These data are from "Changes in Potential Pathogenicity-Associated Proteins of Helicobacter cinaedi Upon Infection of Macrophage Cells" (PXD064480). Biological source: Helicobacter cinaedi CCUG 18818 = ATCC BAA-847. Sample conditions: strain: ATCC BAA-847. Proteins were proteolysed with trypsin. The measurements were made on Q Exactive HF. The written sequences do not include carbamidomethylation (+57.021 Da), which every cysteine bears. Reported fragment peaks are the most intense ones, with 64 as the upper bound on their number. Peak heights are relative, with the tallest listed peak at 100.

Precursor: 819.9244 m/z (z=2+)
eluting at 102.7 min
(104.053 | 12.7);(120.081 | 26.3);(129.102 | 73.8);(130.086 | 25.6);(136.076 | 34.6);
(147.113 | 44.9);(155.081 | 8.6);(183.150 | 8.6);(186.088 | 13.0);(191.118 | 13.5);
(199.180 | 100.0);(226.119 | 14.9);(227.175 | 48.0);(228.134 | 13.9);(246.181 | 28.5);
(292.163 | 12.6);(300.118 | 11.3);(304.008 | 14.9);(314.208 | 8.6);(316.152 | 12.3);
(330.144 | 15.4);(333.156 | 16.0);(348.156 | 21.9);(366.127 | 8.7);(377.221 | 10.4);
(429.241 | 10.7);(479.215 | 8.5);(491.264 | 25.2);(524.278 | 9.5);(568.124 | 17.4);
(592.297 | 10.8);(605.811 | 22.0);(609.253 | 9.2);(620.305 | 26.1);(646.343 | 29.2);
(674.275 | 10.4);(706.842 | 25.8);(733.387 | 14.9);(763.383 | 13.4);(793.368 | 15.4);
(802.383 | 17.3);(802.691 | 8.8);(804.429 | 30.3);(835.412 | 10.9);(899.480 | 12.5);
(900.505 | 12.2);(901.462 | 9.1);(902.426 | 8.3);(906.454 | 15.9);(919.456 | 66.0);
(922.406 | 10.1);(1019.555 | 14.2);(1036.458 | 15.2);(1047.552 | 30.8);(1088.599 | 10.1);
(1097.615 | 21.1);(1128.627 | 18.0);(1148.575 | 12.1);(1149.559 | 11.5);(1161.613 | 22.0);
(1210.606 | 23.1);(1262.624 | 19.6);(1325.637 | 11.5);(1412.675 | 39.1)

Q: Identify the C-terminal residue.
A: Residue: lysine (K).

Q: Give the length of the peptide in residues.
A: Its length is 14 residues.

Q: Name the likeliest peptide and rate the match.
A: LLSDYKDAIENMVK - 99%

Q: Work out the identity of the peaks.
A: M immonium at 104.053, y1-H2O at 129.102, y1-NH3 at 130.086, Y immonium at 136.076, y1 at 147.113, a2 at 199.180, b2 at 227.175, y2 at 246.181, internal YK at 292.163, b3 at 314.208, internal LSD at 316.152, internal SDY at 366.127, y3 at 377.221, internal LSDY at 479.215, y4 at 491.264, y9++ at 524.278, b5 at 592.297, y10++ at 605.811, y5 at 620.305, y12++ at 706.842, y6 at 733.387, y13++ at 763.383, y7 at 804.429, b7 at 835.412, y8-NH3 at 902.426, b8 at 906.454, y8 at 919.456, y9 at 1047.552, b10 at 1148.575, y10 at 1210.606, b11 at 1262.624, y11 at 1325.637, y12 at 1412.675

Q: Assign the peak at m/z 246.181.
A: The ion observed at m/z 246.181 is y2. It represents the last 2 residues (VK), charge 1+.

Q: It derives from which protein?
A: ATP-dependent zinc metalloprotease FtsH (ftsH_2, A0AAI8ML69), residues 581 to 594.